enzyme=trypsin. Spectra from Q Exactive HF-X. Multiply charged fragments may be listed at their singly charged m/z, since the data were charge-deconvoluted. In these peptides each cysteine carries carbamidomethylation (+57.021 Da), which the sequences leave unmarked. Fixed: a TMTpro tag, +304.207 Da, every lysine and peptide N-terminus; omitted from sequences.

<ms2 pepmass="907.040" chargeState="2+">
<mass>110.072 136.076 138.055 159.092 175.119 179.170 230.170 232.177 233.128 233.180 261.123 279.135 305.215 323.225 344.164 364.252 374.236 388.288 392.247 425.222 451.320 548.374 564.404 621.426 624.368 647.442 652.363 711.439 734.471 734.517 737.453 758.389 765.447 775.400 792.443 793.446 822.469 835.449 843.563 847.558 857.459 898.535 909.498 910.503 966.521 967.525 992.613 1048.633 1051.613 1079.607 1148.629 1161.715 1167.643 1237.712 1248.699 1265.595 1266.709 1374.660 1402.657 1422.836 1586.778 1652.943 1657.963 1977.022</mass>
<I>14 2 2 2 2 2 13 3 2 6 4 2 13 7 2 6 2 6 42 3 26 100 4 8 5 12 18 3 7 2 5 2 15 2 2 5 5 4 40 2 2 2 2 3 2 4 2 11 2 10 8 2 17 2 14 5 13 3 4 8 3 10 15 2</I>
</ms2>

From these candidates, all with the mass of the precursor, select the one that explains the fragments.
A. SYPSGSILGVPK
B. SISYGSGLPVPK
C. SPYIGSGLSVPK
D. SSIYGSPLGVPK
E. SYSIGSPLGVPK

SPYIGSGLSVPK, listed as C. Matched fragment ions of the b and y series: 6 for A, 4 for B, 14 for C, 4 for D and 4 for E.

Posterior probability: 99%
Peak identities: 548.374 y2, 392.247 b1, 451.320 y1, 652.363 b3, 765.447 b4, 305.215 intact tag, 647.442 y3, 1048.633 y8, 1079.607 b8, 1148.629 b9-H2O, 734.471 y4, 364.252 a1, 737.453 a4, 624.368 a3, 822.469 b5, 261.123 internal PY, 966.521 b7, 136.076 immonium Y, 1161.715 y9, 909.498 b6, 233.128 internal PY-CO, 1051.613 a8, 898.535 p-NH3 2+, 847.558 y5